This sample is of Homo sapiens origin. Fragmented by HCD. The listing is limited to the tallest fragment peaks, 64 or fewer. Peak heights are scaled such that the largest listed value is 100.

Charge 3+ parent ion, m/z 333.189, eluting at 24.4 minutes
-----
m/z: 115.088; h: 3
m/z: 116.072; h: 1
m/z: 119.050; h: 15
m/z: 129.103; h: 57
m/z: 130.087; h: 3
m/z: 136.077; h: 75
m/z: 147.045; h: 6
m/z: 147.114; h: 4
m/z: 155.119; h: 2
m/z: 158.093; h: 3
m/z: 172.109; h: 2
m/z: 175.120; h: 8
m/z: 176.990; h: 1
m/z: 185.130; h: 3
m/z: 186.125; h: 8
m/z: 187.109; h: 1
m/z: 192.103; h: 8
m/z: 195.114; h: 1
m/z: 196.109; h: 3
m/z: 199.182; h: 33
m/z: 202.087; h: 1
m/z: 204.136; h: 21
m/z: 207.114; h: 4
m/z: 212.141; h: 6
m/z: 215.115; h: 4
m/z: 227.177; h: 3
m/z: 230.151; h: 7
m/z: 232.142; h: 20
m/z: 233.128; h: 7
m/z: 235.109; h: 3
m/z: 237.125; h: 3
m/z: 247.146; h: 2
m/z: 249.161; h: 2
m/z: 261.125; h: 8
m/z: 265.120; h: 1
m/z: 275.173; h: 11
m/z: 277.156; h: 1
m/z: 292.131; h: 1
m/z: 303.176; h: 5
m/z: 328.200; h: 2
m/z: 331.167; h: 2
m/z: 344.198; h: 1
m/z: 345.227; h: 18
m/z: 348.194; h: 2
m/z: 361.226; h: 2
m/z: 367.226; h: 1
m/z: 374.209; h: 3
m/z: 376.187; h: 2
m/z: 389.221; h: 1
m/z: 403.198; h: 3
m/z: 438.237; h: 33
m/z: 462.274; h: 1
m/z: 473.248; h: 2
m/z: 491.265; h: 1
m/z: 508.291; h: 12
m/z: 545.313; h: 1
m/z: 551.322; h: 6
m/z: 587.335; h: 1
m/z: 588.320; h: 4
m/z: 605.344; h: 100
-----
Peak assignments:
136.08: Y immonium
158.09: y1-17
175.12: y1
212.14: TK-18 internal
215.12: y2-17
230.15: TK internal
232.14: y2
233.13: PY-28 internal
237.13: a2
249.16: YL-28 internal
261.13: PY internal
265.12: b2
277.16: YL internal
303.18: y5^2
328.20: y3-17
345.23: y3
367.23: y6^2
374.21: PYL internal
376.19: b3-17
389.22: KPY internal
491.27: y4-17
508.29: y4
588.32: y5-17
605.34: y5
Assignment: YTKPYLGR (confidence 99%)
Mods: none | Chemical formula: C47H72N12O12 | Intensity explained: 54% | Protein: Heterogeneous nuclear ribonucleoprotein L-like (HNRNPLL, Q8WVV9) | Residues: 259-266 | Precursor neutral mass: 996.545 Da | Order taken from the database: Y1-T2